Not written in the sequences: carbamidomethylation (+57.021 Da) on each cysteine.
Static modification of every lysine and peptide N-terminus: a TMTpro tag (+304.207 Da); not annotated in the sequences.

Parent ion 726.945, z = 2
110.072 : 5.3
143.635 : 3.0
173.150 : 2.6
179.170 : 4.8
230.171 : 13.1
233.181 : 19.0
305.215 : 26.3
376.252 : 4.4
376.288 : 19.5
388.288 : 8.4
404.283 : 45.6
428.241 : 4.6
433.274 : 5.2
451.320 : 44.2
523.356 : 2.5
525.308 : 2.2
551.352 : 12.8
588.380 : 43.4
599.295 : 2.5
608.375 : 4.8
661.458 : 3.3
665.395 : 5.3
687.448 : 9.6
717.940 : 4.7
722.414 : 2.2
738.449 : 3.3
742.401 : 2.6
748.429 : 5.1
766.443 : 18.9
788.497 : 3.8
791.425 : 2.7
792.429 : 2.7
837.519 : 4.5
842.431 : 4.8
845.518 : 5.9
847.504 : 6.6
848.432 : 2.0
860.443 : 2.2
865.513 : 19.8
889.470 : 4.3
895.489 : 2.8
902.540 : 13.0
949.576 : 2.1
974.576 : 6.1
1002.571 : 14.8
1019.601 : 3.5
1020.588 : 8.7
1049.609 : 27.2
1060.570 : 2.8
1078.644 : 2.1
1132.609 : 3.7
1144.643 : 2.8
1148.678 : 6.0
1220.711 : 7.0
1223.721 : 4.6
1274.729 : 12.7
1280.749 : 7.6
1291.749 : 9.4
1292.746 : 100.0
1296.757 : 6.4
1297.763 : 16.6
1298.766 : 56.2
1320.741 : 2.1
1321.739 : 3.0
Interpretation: VFGGTVHK (confident, 99%)
Molecular formula: C55[13C]14H111N13[15N]4O16
Intensity explained: 50%
Observed mass: 1451.875 Da
Ions assigned: 110.072 is imm(H) | 305.215 is cleaved tag | 376.288 is a1 | 404.283 is b1 | 451.320 is y1 | 523.356 is a2 | 525.308 is y7^2+ | 551.352 is b2 | 588.380 is y2 | 608.375 is b3 | 665.395 is b4 | 687.448 is y3 | 717.940 is precursor-H2O^2+ | 738.449 is a5 | 748.429 is b5-H2O | 766.443 is b5 | 788.497 is y4 | 837.519 is a6 | 845.518 is y5 | 847.504 is b6-H2O | 865.513 is b6 | 902.540 is y6 | 974.576 is a7 | 1002.571 is b7 | 1049.609 is y7

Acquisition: The origin of the sample is Homo sapiens. Conditions of this sample: material: cells; health: childhood B cell precursor acute lymphoblastic leukemia; extract: soluble protein after heat treatment; fraction: 57. Proteins were cut into peptides with trypsin. Acquisition: HCD on Q Exactive HF.